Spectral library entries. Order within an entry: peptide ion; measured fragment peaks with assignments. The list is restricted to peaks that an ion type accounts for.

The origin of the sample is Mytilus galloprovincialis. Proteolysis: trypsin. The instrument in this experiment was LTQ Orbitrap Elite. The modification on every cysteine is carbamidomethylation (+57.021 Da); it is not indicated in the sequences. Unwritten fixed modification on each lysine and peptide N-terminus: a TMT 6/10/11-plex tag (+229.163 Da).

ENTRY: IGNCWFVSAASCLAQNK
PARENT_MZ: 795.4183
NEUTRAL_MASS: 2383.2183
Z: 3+
[120.08, 56.01] [Imm-F], [133.04, 12.98] [Imm-C(cam)], [159.09, 64.60] [Imm-W], [230.17, 100.00] [cleaved tag], [315.26, 7.38] [a1],
[343.26, 13.71] [b1], [376.28, 32.74] [y1], [400.28, 12.67] [b2], [486.33, 7.47] [a3], [490.32, 38.87] [y2],
[514.32, 24.67] [b3], [601.36, 12.36] [y3-NH3], [618.38, 27.86] [y3], [646.36, 26.83] [a4], [674.35, 100.00] [b4],
[689.42, 45.87] [y4], [802.50, 14.97] [y5], [832.44, 37.13] [a5], [860.43, 86.72] [b5], [979.51, 20.64] [a6],
[1007.50, 66.75] [b6], [1049.57, 7.86] [y7], [1106.56, 15.55] [b7], [1193.61, 9.49] [b8]
//
Match confidence: 99%

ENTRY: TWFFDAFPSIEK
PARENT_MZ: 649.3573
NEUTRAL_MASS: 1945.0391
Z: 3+
[120.08, 81.54] [Imm-F], [185.09, 14.54] [internal PS], [230.17, 36.28] [cleaved tag], [303.22, 16.22] [a1], [331.22, 18.21] [b1],
[376.28, 14.61] [y1], [505.32, 26.10] [y2], [517.30, 28.64] [b2], [664.37, 35.84] [b3], [705.44, 34.13] [y4],
[802.49, 31.76] [y5], [926.46, 100.00] [b5]
//
Match confidence: 99%

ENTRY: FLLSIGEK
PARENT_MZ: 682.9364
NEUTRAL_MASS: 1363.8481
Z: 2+
[120.08, 3.63] [Imm-F], [230.17, 100.00] [cleaved tag], [314.21, 1.50] [internal LLS], [349.25, 28.93] [a1], [376.28, 13.89] [y1],
[377.24, 56.79] [b1], [462.33, 12.77] [a2], [490.33, 37.55] [b2], [505.32, 5.11] [y2], [562.34, 30.88] [y3],
[575.42, 4.42] [a3], [603.41, 28.03] [b3], [662.45, 6.67] [a4], [672.43, 9.49] [b4-H2O], [675.43, 11.03] [y4],
[690.44, 30.13] [b4], [762.46, 26.27] [y5], [775.53, 3.94] [a5], [785.51, 3.52] [b5-H2O], [803.53, 5.03] [b5],
[860.55, 5.44] [b6], [875.54, 15.05] [y6], [988.63, 8.16] [y7]
//
Match confidence: 99%